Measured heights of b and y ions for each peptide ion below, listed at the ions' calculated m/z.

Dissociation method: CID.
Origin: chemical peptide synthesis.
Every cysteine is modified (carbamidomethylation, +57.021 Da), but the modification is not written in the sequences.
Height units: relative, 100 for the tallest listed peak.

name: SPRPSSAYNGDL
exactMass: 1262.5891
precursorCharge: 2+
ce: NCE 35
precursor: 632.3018
mass: [566.755,846.410,683.347,960.453,480.730,581.257,509.241,923.411,341.193,612.310,1017.475,418.193,525.278,247.129,304.150,423.709,540.259,588.786,1132.502,652.294]
rel_int: [100,35,24,13,11,11,9,9,8,8,8,7,5,3,3,3,3,3,3,2]
ann: ["b11^2","b8","b7","b9","b9^2","y5","b10^2","y9","b3","b6","b10","y4","b5","y2","y3","b8^2","y10^2","y11^2","b11","y6"]

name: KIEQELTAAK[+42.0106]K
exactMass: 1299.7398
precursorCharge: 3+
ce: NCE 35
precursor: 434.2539
mass: [421.735,560.340,459.293,371.229,388.255,628.330,280.674,741.414,577.824,457.253,230.150,317.218,337.216,492.772,314.669,842.462,147.113,242.186,401.737,465.766,499.287,673.424,530.288]
rel_int: [100,96,72,68,55,52,34,27,25,22,10,7,7,7,6,5,3,3,2,2,2,2,1]
ann: ["b7^2","y5","y4","b3","y3","b5","y5^2","b6","b10^2","b8^2","y4^2","y2","y6^2","b9^2","b5^2","b7","y1","b2","y7^2","y8^2","b4","y6","y9^2"]

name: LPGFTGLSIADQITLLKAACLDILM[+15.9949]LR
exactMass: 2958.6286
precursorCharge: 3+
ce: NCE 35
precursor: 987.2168
mass: [1191.622,1137.632,1222.684,1273.208,1049.548,1037.574,1120.585,1194.174,661.407,920.533,944.542,1150.122,1319.717,776.433,957.540,1072.567,573.303,660.362,686.387,773.419,823.970,886.503,889.518,956.051,1002.055,1094.116,1200.626,1313.710,1346.742,1375.253,1414.758,1432.802,1527.842,1640.926]
rel_int: [100,83,75,75,50,42,42,42,33,33,33,33,33,25,25,25,17,17,17,17,17,17,17,17,17,17,17,8,8,8,8,8,8,8]
ann: ["y10","y20^2","y22^2","y23^2","y8","y18^2","y9","y21^2","y5","b18^2","y16^2","b22^2","y11","y6","b10","b11","b6","y11^2","b7","b8","y14^2","b9","y7","b19^2","y17^2","y19^2","b12","b13","y24^2","y25^2","b14","y12","b15","b16"]

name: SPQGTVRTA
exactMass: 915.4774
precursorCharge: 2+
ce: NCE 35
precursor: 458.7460
mass: [604.341,415.230,366.704,732.400,347.204,446.272,547.320,414.222,185.092,363.698,726.389,313.151,191.103,370.172,471.220,570.288,274.164]
rel_int: [100,75,43,36,30,23,20,19,13,12,10,8,7,7,6,4,2]
ann: ["y6","y8^2","y7^2","y7","y3","y4","y5","b8^2","b2","b7^2","b7","b3","y2","b4","b5","b6","y5^2"]

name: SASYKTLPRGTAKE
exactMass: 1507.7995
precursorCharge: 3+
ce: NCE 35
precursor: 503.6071
mass: [675.872,681.380,617.333,486.777,632.356,550.825,758.416,148.060,379.711,638.314,436.253,972.547,159.076,246.108,581.814,751.398,276.155,409.172,537.267,711.391,871.500]
rel_int: [100,98,38,25,25,24,9,8,8,8,7,7,6,6,4,4,2,2,2,2,2]
ann: ["y12^2","b13^2","b12^2","y9^2","y11^2","y10^2","y7","y1","y7^2","b6","y8^2","y9","b2","b3","b11^2","b7","y2","b4","b5","y13^2","y8"]

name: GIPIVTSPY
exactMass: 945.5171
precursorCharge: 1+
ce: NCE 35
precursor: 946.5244
mass: [668.398,776.419,480.318,581.366,765.451,566.282,279.134,366.166,381.250,467.214]
rel_int: [100,63,20,15,11,7,3,3,3,1]
ann: ["b7","y7","b5","b6","b8","y5","y2","y3","b4","y4"]

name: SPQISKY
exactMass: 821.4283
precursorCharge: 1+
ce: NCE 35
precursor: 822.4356
mass: [641.362,426.235,513.267,510.292,313.151,397.208,638.351,310.176,735.404]
rel_int: [100,74,73,32,22,18,16,9,7]
ann: ["b6","b4","b5","y4","b3","y3","y5","y2","y6"]

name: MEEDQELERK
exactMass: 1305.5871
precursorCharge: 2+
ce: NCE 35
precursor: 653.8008
mass: [802.442,523.759,505.160,1046.511,917.469,545.341,261.090,303.214,588.281,674.383,432.257,1160.489,390.133,1004.388,762.261,875.345,1175.554,401.725,459.238,633.218,580.748]
rel_int: [100,70,43,43,40,38,37,37,30,30,20,20,14,14,9,9,9,8,7,7,5]
ann: ["y6","y8^2","b4","y8","y7","y4","b2","y2","y9^2","y5","y3","b9","b3","b8","b6","b7","y9","y6^2","y7^2","b5","b9^2"]

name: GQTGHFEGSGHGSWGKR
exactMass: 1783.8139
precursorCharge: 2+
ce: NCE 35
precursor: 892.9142
mass: [884.449,1028.502,1157.545,690.368,1304.613,757.326,800.374,1095.460,628.284,1610.709,721.340,827.427,481.215,749.850,971.481,546.315,633.347,814.348,958.401,1152.482,360.235,1425.593,1498.693,741.811,805.858,1441.672,442.728,652.810,1239.514,901.380]
rel_int: [100,63,44,34,33,31,23,20,19,17,16,14,13,13,11,9,9,7,6,6,5,5,5,4,3,3,2,2,2,1]
ann: ["y8","y10","y11","y6","y12","b7","y15^2","b11","b6","b16","y13^2","y7","b5","y14^2","y9","y4","y5","b8","b10","b12","y3","b14","y14","b15^2","b16^2","y13","y8^2","y12^2","b13","b9"]

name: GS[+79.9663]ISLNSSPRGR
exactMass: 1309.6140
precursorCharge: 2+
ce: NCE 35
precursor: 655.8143
mass: [543.804,487.262,387.204,443.746,485.294,572.326,627.304,773.401,232.140,1079.488,388.242,425.143,538.227,540.248,739.302,886.485]
rel_int: [100,56,16,16,13,11,7,6,4,3,1,1,1,1,1,1]
ann: ["y10^2","y9^2","y7^2","y8^2","y4","y5","y11^2","y7","y2","b10","y3","b4","b5","b10^2","b7","y8"]

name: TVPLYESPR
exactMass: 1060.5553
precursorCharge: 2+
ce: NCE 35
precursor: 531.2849
mass: [431.227,861.446,201.123,651.310]
rel_int: [100,16,4,1]
ann: ["y7^2","y7","b2","y5"]

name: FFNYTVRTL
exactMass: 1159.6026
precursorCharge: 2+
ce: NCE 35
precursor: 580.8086
mass: [572.250,866.473,589.367,752.430,389.251,295.144,488.319,928.468,515.261,409.187,507.274,233.150,673.298,433.740,464.737,772.366,1013.541,1029.515]
rel_int: [100,88,52,38,35,31,31,28,26,22,14,12,8,6,6,4,3,2]
ann: ["b4","y7","y5","y6","y3","b2","y4","b7","b8^2","b3","y8^2","y2","b5","y7^2","b7^2","b6","y8","b8"]

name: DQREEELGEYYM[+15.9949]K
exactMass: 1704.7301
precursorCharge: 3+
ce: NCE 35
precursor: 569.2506
mass: [806.339,450.707,620.275,787.322,479.217,543.739,460.215,749.317,457.212,780.320,394.164,403.673,625.270,900.406,731.830,658.279,524.736,919.423,244.093,795.859,375.162,529.237,706.802,957.427,229.109,294.148,329.643,400.194,310.641,589.258,1086.470,653.779]
rel_int: [100,75,54,51,49,49,40,31,30,29,24,24,20,15,14,11,10,9,8,8,7,7,7,6,5,5,5,5,4,3,3,2]
ann: ["y6","b7^2","y4","b6","b8^2","b9^2","y7^2","y5","y3","b12^2","b6^2","y6^2","b10^2","b7","y11^2","b5","y8^2","y7","b2","y12^2","y5^2","b4","b11^2","b8","y3^2","y2","b5^2","b3","y4^2","y9^2","b9","y10^2"]